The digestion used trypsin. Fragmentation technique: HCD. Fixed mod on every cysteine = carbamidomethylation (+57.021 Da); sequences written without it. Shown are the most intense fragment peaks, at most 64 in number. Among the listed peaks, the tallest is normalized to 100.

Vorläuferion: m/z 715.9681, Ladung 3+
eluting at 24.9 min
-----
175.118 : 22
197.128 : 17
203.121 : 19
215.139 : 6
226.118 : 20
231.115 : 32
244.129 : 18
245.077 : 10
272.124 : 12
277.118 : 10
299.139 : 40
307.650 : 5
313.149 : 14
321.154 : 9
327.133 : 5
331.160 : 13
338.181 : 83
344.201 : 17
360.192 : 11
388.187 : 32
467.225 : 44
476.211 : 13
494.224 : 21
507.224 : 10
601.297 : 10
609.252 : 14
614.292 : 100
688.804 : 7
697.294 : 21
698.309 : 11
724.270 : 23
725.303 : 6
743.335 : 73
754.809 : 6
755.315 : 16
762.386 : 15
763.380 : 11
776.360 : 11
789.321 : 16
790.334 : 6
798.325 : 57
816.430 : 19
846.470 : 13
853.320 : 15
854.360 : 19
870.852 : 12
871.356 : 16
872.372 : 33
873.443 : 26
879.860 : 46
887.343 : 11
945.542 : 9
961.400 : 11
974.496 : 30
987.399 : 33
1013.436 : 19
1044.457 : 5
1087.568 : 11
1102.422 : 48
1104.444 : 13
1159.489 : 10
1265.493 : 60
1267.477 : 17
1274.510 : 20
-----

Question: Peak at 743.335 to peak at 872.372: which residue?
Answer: The match is glutamate (E): gap 129.037, residue mass 129.043.

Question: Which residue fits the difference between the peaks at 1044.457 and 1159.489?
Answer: With a residue mass of 115.027, aspartate (D) matches the gap of 115.032.

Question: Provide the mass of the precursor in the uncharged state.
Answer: The m/z less the proton mass (1.00728), all multiplied by 3, is 2144.882 Da.

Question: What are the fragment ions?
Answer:
ion	m/z
y1+	175.118
y2+	338.181
y3+	467.225
y4+	614.292
y4++	307.650
y5+	743.335
y6+	872.372
y7+	987.399
y8+	1102.422
y9+	1265.493
y10++	697.294
y11++	754.809
y12++	798.325
y13++	879.860
y14++	961.400
b3+	388.187
b8+	1044.457
b9+	1159.489
b10+	1274.510
y2-NH3+	321.154
y4-NH3++	299.139
y6-H2O+	854.360
y12-H2O++	789.321
y13-H2O++	870.852
y13-NH3++	871.356
a2+	197.128
a3+	360.192
internal DK	244.129
internal DE	245.077
internal EF	277.118
internal SDK-H2O	313.149
internal YY	327.133
internal SDK	331.160
internal YSDK	494.224

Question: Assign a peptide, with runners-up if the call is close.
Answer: (-17.03)-QIYYSDKYDDEEFEYR - confident, 99%

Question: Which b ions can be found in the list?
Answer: b3, b8, b9 and b10.

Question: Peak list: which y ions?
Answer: y1, y2, y3, y4, y5, y6, y7, y8, y9, y10, y11, y12, y13 and y14.

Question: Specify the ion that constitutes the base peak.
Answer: At m/z 614.292: y4+, corresponding to the last 4 residues (FEYR), charge 1+.